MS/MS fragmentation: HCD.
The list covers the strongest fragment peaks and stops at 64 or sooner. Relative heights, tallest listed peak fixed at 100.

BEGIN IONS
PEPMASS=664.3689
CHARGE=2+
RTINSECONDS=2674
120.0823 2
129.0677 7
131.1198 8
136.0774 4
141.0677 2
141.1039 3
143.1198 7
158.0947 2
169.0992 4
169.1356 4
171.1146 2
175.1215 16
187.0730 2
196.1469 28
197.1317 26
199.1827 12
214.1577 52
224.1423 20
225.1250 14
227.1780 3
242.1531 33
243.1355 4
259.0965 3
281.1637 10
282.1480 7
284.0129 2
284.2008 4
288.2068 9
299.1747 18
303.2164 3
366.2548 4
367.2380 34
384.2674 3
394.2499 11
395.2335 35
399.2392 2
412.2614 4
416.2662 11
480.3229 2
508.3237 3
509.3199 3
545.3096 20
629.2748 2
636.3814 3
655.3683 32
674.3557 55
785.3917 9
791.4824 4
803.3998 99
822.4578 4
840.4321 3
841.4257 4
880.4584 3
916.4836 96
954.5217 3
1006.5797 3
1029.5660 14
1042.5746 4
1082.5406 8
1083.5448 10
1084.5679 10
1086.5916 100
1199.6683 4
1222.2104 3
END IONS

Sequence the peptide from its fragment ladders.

From precursor m/z 664.3689 and charge 2+, the neutral mass comes to 1326.723 Da.

Start at 19.018 (water plus a proton) and follow the y series from the C-terminus:
y1 175.1215: +156.1037 = R
y2 288.2068: +113.0853 = L/I
y3 416.2662: +128.0594 = Q
y4 545.3096: +129.0434 = E
y5 674.3557: +129.0461 = E
y6 803.3998: +129.0441 = E
y7 916.4836: +113.0838 = L/I
y8 1029.5660: +113.0824 = L/I
y9 1086.5916: +57.0256 = G
y10 1199.6683: +113.0767 = L/I
From the final y ion to the whole peptide (MH+): 128.06 = Q

We read the b series from the N-terminus, starting from a proton (1.007):
b2 242.1531: +241.1458 = a gap that may be L/I + Q (this step gives no order)
b3 299.1747: +57.0216 = G
b4 412.2614: +113.0867 = L/I

With a calculated mass of 1326.714 Da, QLGLLEEEQLR is the matched peptide. The ladders do not distinguish L from I.

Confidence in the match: near certain, 99%
Fragment assignments: 143.1198 internal LG-CO, 158.0947 y1-NH3, 171.1146 internal LG, 175.1215 y1, 199.1827 internal LL-CO, 214.1577 a2, 224.1423 b2-H2O, 225.1250 b2-NH3, 227.1780 internal LL, 242.1531 b2, 243.1355 internal LE, 259.0965 internal EE, 281.1637 b3-H2O, 282.1480 b3-NH3, 284.2008 internal LGL, 288.2068 y2, 299.1747 b3, 384.2674 a4, 394.2499 b4-H2O, 395.2335 b4-NH3, 399.2392 y3-NH3, 412.2614 b4, 416.2662 y3, 508.3237 b5-NH3, 545.3096 y4, 636.3814 b6-H2O, 655.3683 parent-H2O^2, 674.3557 y5, 785.3917 y6-H2O, 803.3998 y6, 916.4836 y7, 1029.5660 y8, 1086.5916 y9, 1199.6683 y10